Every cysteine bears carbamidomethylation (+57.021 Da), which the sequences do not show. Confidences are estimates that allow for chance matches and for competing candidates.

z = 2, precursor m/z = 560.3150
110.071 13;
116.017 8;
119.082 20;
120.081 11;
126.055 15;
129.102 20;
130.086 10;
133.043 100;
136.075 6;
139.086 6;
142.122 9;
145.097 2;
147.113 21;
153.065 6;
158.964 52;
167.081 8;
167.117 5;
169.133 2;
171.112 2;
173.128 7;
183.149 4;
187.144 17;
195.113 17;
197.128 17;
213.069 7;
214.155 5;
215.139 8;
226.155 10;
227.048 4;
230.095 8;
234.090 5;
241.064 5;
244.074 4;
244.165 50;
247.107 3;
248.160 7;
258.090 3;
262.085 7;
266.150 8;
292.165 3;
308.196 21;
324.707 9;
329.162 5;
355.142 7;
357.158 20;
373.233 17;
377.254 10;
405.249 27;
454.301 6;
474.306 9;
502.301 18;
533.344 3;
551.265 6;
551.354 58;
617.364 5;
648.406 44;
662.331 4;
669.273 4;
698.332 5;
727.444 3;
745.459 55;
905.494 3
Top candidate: ITCPPPPIPK [0.99]
Mods: only the fixed ones
Calculated monoisotopic mass: 1118.6158 Da
Cleavages seen: 7 of 9
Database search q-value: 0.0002
Protein match: Beta-2-glycoprotein 1 (Apoh, P26644)
Taxon: Rattus norvegicus
Observed mass: 1118.615 Da
Stretches of unproven order: I1-T2, P7-I8
Fragment assignments: {"y1": 147.113, "y2": 244.165, "y4": 454.301, "y5": 551.354, "y6": 648.406, "y6++": 324.707, "y7": 745.459, "y7++": 373.233, "y8": 905.494, "b2": 215.139, "y1-H2O": 129.102, "y1-NH3": 130.086, "y2-H2O": 226.155, "b2-H2O": 197.128, "b3-H2O": 357.158, "b5-H2O": 551.265, "a2": 187.144, "PPP internal": 292.165, "PPI internal": 308.196, "CPP internal": 355.142, "PPPI internal": 405.249, "PPPPI internal": 502.301, "C(cam) immonium": 133.043}

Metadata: Taxonomy: Rattus norvegicus. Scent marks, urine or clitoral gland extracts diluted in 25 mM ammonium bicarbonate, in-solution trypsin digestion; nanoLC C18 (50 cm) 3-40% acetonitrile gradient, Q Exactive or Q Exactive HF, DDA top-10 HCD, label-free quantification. Sample details: method: nanoLC-MS/MS, data-dependent acquisition, label-free. The digestion used trypsin.